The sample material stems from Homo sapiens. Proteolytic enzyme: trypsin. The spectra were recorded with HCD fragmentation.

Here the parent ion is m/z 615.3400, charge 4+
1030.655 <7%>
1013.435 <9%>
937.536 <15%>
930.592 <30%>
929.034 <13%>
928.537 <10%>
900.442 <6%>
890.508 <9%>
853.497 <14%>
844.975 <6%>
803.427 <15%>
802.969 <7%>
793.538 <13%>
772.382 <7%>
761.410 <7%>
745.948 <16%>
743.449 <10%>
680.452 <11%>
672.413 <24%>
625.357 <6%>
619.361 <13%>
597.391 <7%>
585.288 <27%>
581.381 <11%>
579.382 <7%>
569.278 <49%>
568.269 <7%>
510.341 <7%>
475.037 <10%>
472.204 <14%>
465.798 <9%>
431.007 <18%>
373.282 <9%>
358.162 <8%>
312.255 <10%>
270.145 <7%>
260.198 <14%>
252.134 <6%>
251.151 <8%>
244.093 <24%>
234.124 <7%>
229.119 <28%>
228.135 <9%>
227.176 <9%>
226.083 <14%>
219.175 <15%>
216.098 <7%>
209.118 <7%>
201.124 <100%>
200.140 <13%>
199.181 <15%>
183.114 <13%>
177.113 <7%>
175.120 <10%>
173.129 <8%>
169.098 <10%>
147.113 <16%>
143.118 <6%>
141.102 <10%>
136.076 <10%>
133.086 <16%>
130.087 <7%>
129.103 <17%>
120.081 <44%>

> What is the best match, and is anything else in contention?
DLENLPATNFSNLVHLVAHLLK (0.99)

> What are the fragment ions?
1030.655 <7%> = unassigned
1013.435 <9%> = unassigned
937.536 <15%> = y17++
930.592 <30%> = y8
929.034 <13%> = y17-NH3++
928.537 <10%> = y17-H2O++
900.442 <6%> = unassigned
890.508 <9%> = unassigned
853.497 <14%> = y15++
844.975 <6%> = y15-NH3++
803.427 <15%> = unassigned
802.969 <7%> = y14++
793.538 <13%> = y7
772.382 <7%> = unassigned
761.410 <7%> = unassigned
745.948 <16%> = y13++
743.449 <10%> = unassigned
680.452 <11%> = y6
672.413 <24%> = y12++
625.357 <6%> = y17+++
619.361 <13%> = unassigned
597.391 <7%> = unassigned
585.288 <27%> = b5
581.381 <11%> = y5
579.382 <7%> = unassigned
569.278 <49%> = unassigned
568.269 <7%> = b5-NH3
510.341 <7%> = y4
475.037 <10%> = unassigned
472.204 <14%> = b4
465.798 <9%> = y8++
431.007 <18%> = unassigned
373.282 <9%> = y3
358.162 <8%> = b3
312.255 <10%> = unassigned
270.145 <7%> = internal PAT
260.198 <14%> = y2
252.134 <6%> = internal PAT-H2O
251.151 <8%> = internal HL
244.093 <24%> = internal EN
234.124 <7%> = unassigned
229.119 <28%> = b2
228.135 <9%> = internal NL
227.176 <9%> = internal LL
226.083 <14%> = internal EN-H2O
219.175 <15%> = unassigned
216.098 <7%> = internal TN
209.118 <7%> = unassigned
201.124 <100%> = a2
200.140 <13%> = internal NL-CO
199.181 <15%> = internal LL-CO
183.114 <13%> = unassigned
177.113 <7%> = unassigned
175.120 <10%> = unassigned
173.129 <8%> = unassigned
169.098 <10%> = internal PA
147.113 <16%> = y1
143.118 <6%> = unassigned
141.102 <10%> = internal PA-CO
136.076 <10%> = unassigned
133.086 <16%> = unassigned
130.087 <7%> = y1-NH3
129.103 <17%> = y1-H2O
120.081 <44%> = imm(F)

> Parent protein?
Nucleolar MIF4G domain-containing protein 1 (NOM1, Q5C9Z4), residues 735 to 756.

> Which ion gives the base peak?
Peak at m/z 201.124, assigned a2: the first 2 residues (DL), charge 1+, minus CO.

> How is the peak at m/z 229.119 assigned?
Assignment for m/z 229.119: b2, i.e. the first 2 residues (DL), charge 1+.

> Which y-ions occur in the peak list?
y1, y2, y3, y4, y5, y6, y7, y8, y12, y13, y14, y15 and y17.